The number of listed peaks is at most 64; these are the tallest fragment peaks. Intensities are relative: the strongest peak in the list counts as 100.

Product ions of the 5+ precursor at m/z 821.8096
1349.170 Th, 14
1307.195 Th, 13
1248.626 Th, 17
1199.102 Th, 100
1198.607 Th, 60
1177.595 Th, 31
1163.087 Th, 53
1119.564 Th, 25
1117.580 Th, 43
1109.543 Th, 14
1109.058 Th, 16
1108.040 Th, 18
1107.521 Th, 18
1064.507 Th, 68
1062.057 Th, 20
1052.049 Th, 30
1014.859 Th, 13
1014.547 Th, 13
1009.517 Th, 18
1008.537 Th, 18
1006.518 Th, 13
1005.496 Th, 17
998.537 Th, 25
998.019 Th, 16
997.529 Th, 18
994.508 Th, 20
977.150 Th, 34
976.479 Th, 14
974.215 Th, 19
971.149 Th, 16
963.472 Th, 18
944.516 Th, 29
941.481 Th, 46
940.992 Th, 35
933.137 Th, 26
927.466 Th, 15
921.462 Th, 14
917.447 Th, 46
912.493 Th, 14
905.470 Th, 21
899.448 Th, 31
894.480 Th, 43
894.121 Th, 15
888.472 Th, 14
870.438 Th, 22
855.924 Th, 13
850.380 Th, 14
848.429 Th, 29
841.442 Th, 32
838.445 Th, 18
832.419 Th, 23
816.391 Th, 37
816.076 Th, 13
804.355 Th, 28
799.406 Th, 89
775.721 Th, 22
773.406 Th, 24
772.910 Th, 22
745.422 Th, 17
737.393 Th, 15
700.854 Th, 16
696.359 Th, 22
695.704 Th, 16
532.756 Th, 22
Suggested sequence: TIDC(+57.02)KDAIFIMTSNVASDEIAQHALQLRQEALEMSR [99%]
PTMs: carbamidomethylation on C4; Monoisotopic mass: 4104.0078 Da; Mass error: +0.9 ppm; Intensity explained: 51%
Fragment ions: [(1199.102, "y21^2+ M+1"), (799.406, "y21^3+"), (1064.507, "b9"), (1198.607, "y21^2+"), (1163.087, "y20^2+"), (917.447, "b8"), (940.992, "y16^2+"), (841.442, "y14^2+"), (1177.595, "b10"), (899.448, "y24^3+"), (804.355, "b7"), (933.137, "y25^3+"), (1119.564, "y9"), (773.406, "y13^2+ M+1"), (832.419, "y22^3+"), (775.721, "y20^3+"), (870.438, "y23^3+"), (532.756, "b9^2+"), (772.910, "y13^2+"), (905.470, "y15^2+"), (1062.057, "y18^2+"), (963.472, "y8"), (997.529, "y17^2+"), (737.393, "y12^2+")]

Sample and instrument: Species listed for the study: Homo sapiens and Mus musculus. Enzyme: trypsin. The experiment used Q Exactive as its mass spectrometer.